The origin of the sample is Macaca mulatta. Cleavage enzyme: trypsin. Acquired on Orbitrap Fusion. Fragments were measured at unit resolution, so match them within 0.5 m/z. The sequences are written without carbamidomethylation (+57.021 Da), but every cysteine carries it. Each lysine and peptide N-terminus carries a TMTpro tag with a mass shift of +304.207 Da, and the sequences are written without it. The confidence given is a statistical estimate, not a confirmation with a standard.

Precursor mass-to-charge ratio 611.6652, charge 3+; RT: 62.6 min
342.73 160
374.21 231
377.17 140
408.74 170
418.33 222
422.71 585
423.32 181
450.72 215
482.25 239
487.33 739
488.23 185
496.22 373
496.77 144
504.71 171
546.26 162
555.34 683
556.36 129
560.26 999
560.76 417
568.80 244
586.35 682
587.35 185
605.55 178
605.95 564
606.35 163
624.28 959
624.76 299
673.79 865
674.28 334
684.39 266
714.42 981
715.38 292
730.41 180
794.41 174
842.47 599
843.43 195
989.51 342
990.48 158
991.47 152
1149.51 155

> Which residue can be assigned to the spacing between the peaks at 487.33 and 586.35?
Delta = 99.02; match: valine (V) (residue mass 99.07).

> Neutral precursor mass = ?
1831.974 Da, found by subtracting 1.00728 from the m/z and multiplying the difference by 3.

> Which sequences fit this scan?
- IHECFQQVLQAR, near certain, 99%

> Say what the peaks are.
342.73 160 b3++
374.21 231 y3
377.17 140 ?
408.74 170 ?
418.33 222 b1
422.71 585 b4++
423.32 181 ?
450.72 215 ?
482.25 239 ?
487.33 739 y4
488.23 185 y4 isotope
496.22 373 b5++
496.77 144 ?
504.71 171 ?
546.26 162 ?
555.34 683 b2
556.36 129 b2 isotope
560.26 999 b6++
560.76 417 ?
568.80 244 ?
586.35 682 y5
587.35 185 y5 isotope
605.55 178 ?
605.95 564 precursor-H2O+++
606.35 163 ?
624.28 959 b7++
624.76 299 ?
673.79 865 b8++
674.28 334 ?
684.39 266 b3
714.42 981 y6
715.38 292 y6 isotope
730.41 180 b9++
794.41 174 b10++
842.47 599 y7
843.43 195 y7 isotope
989.51 342 y8
990.48 158 y8 isotope
991.47 152 ?
1149.51 155 y9

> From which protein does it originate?
Alpha-1-antitrypsin (LOC701220, A0A5F8ANV5), residues 119 to 130.

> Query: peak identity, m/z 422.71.
m/z 422.71: b4++, the first 4 residues (IHEC), charge 2+.